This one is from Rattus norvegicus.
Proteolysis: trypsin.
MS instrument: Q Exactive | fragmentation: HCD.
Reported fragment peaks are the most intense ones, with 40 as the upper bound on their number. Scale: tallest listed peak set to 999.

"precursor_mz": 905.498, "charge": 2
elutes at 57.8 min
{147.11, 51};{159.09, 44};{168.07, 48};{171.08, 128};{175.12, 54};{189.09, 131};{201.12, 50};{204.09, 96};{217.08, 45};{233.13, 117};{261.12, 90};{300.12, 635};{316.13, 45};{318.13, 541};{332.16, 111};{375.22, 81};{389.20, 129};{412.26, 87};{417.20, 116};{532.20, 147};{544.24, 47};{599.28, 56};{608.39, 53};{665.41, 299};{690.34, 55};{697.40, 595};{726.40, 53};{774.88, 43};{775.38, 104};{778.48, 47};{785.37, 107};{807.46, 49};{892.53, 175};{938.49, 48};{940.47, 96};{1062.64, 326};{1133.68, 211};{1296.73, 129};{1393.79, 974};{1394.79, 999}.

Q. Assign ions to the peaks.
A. 1394.79: y13 isotope, 1393.79: y13, 300.12: b3-H2O, 697.40: y13²⁺, 318.13: b3, 1062.64: y10, 665.41: y6, 1133.68: y11, 892.53: y8, 189.09: b2, 389.20: a4, 1296.73: y12, 171.08: b2-H2O, 233.13: internal PY-CO, 417.20: b4, 332.16: internal PYA, 261.12: internal PY, 412.26: y3, 608.39: y5, 147.11: y1, 778.48: y7, 217.08: internal SE

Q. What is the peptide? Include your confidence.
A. TSEVPYAGINIGPVHKK
Estimated confidence: very strong
Close rivals: none

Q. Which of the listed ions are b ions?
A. b2, b3 and b4.